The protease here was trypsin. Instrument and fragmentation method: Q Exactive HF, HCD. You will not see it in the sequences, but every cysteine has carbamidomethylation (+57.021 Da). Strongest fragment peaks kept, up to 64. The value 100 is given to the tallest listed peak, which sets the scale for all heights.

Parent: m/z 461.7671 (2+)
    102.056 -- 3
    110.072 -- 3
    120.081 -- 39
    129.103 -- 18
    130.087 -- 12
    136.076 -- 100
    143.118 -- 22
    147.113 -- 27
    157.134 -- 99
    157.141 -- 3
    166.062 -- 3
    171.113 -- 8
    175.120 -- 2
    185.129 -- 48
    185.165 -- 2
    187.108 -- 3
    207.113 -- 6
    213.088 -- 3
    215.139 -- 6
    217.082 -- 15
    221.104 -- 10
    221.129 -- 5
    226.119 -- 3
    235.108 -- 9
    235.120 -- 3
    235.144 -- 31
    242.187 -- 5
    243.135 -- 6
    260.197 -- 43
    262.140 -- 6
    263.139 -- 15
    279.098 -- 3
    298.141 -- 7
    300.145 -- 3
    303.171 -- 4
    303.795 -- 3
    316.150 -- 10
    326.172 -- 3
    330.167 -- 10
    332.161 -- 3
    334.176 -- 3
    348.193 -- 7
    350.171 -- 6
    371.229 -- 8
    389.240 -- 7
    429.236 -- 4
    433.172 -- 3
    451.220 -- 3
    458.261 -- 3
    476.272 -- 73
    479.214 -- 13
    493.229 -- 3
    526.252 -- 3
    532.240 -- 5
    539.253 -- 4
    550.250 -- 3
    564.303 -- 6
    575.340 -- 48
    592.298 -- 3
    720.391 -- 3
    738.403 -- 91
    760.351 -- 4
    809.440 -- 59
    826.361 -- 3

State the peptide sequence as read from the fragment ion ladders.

At charge 2+, a precursor m/z of 461.7671 gives a neutral mass of 921.520 Da.

y ladder as read from the C-terminus, with water plus a proton (19.018) as the base:
y1 147.113: +128.095 = K
y2 260.197: +113.084 = L/I
y3 389.240: +129.043 = E
y4 476.272: +87.032 = S
y5 575.340: +99.068 = V
y6 738.403: +163.063 = Y
y7 809.440: +71.037 = A
Taking the last y ion from MH+ leaves 113.09 = L/I

b series, N-terminal end first, starting from the mass of a proton (1.007):
b2 185.129: +184.122 = a gap that could be A + L/I
b3 348.193: +163.064 = Y

Matched peptide: LAYVSELK. Calculated mass: 921.517 Da. The mass differences alone cannot distinguish L from I.

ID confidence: firm
What each peak is:
147.113,y1+
260.197,y2+
389.240,y3+
476.272,y4+
575.340,y5+
738.403,y6+
809.440,y7+
185.129,b2+
348.193,b3+
129.103,y1-H2O+
130.087,y1-NH3+
242.187,y2-H2O+
371.229,y3-H2O+
458.261,y4-H2O+
720.391,y6-H2O+
157.134,a2+
187.108,int(VS)
207.113,int(AY-CO)
215.139,int(EL-CO)
217.082,int(SE)
235.108,int(AY)
235.144,int(YV-CO)
243.135,int(EL)
263.139,int(YV)
298.141,int(VSE-H2O)
316.150,int(VSE)
330.167,int(SEL)
332.161,int(YVS-H2O)
334.176,int(AYV)
350.171,int(YVS)
429.236,int(VSEL)
479.214,int(YVSE)
102.056,immonium E
136.076,immonium Y